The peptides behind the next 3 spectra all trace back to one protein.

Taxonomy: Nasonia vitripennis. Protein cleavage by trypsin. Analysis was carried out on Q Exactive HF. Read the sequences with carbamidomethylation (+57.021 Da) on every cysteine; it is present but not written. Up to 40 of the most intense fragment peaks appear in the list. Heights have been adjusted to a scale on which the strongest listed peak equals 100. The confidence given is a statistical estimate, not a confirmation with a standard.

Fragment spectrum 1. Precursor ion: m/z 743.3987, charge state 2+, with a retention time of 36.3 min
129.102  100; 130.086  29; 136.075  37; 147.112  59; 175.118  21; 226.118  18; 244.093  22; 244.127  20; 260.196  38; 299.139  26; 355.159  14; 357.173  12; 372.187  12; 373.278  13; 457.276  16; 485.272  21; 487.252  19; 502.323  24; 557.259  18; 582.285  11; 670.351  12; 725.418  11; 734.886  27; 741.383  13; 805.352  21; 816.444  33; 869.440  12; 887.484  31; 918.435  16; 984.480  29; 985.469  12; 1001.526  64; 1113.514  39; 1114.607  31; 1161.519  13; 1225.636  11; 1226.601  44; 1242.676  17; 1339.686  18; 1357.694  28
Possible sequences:
1. KDQINAAQDELIK [0.99]
Fragment matches:
m/z 129.102: y1-H2O+
m/z 1001.526: y9+
m/z 147.112: y1+
m/z 1226.601: b11+
m/z 1113.514: b10+
m/z 260.196: y2+
m/z 816.444: y7+
m/z 1114.607: y10+
m/z 887.484: y8+
m/z 984.480: b9+
m/z 130.086: y1-NH3+
m/z 1357.694: y12+
m/z 734.886: prec-NH3++
m/z 502.323: y4+
m/z 244.093: DQ internal
m/z 485.272: b4+
m/z 244.127: b2+
m/z 226.118: b2-H2O+
m/z 557.259: b10++
m/z 1339.686: b12+
m/z 1242.676: y11+
m/z 457.276: a4+
m/z 355.159: b3-NH3+
m/z 373.278: y3+
m/z 741.383: b7+
m/z 372.187: b3+
m/z 670.351: b6+
m/z 869.440: b8+
m/z 582.285: b5-NH3+
m/z 1225.636: y11-NH3+
Apparently also in the isolation window: YYNELCASPDQK, 2+, precursor 744.33. Ions: y4+ 487.252, y7+ 805.352, y8+ 918.435, y10+ 1161.519

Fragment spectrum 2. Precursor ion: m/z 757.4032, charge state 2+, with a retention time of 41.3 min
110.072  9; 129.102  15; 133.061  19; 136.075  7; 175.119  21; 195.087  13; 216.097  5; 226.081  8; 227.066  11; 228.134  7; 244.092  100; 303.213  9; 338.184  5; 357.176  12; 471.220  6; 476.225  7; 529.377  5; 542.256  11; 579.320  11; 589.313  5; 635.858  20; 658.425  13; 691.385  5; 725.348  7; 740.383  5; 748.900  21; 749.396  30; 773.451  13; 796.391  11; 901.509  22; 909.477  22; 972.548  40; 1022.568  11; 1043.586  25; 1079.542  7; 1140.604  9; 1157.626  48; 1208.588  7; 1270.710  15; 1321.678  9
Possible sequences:
1. DQINAAQDELIKR [0.99]
Fragment matches:
m/z 244.092: b2+
m/z 1157.626: y10+
m/z 972.548: y8+
m/z 1043.586: y9+
m/z 901.509: y7+
m/z 175.119: y1+
m/z 635.858: y11++
m/z 1270.710: y11+
m/z 773.451: y6+
m/z 658.425: y5+
m/z 357.176: b3+
m/z 579.320: y10++
m/z 227.066: b2-NH3+
m/z 542.256: b5+
m/z 303.213: y2+
m/z 1140.604: y10-NH3+
m/z 1321.678: b12-H2O+
m/z 226.081: b2-H2O+
m/z 228.134: IN internal
m/z 471.220: b4+
m/z 216.097: a2+
m/z 529.377: y4+

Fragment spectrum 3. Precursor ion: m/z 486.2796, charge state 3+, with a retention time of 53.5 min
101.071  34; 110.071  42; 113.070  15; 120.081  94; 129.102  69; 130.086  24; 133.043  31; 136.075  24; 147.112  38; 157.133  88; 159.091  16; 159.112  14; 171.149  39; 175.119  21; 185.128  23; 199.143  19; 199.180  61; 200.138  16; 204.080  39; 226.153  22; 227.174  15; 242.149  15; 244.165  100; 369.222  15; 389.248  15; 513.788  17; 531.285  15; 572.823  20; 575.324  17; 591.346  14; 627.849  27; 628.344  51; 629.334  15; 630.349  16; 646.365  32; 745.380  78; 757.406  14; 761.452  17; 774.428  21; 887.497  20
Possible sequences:
1. ALQASVLQAWGGKK [0.99]
Fragment matches:
m/z 157.133: a2+
m/z 129.102: y1-H2O+
m/z 628.344: y12-NH3++
m/z 147.112: y1+
m/z 101.071: Q immonium
m/z 646.365: y6+
m/z 627.849: y12-H2O++
m/z 130.086: y1-NH3+
m/z 185.128: b2+
m/z 774.428: y7+
m/z 887.497: y8+
m/z 572.823: y11++
m/z 575.324: y5+
m/z 159.091: W immonium
m/z 389.248: y4+
m/z 629.334: y6-NH3+
m/z 757.406: y7-NH3+

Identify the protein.
Fructose-bisphosphate aldolase (100118253, A0A7M7Q3V4).

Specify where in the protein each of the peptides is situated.
ALQASVLQAWGGKK (307-320), KDQINAAQDELIK (320-332), DQINAAQDELIKR (321-333).

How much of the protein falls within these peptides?
They account for 27 of the protein's 366 residues (7%).